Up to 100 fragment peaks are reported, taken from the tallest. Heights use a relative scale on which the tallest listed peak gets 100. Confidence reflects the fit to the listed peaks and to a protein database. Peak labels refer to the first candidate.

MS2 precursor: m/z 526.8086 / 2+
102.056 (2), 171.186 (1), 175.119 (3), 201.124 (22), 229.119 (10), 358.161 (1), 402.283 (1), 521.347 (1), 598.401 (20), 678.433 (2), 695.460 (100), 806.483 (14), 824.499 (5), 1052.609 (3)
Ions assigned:
102.056 imm. E
175.119 y1
201.124 a2
229.119 b2
358.161 b3
402.283 y3
521.347 int PPVVK
598.401 y5
678.433 y6-NH3
695.460 y6
806.483 y7-H2O
824.499 y7
1052.609 parent
Assignment: DLEPPVVKR 0.99
Elemental formula: C47H81N13O14; Error: +0.1 ppm; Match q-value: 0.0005; Protein match: Protein phosphatase 1 regulatory subunit 12A (PPP1R12A, O14974); Species: Homo sapiens; Precursor neutral mass: 1051.603 Da; Order not fixed by the main ion series: D1-L2, P5-V6, V7-K8

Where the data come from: Organism: Homo sapiens. The sample: extract: MHC class I immunoprecipitated peptides. Undigested sample; no protease applied. The mass spectrometer was orbitrap.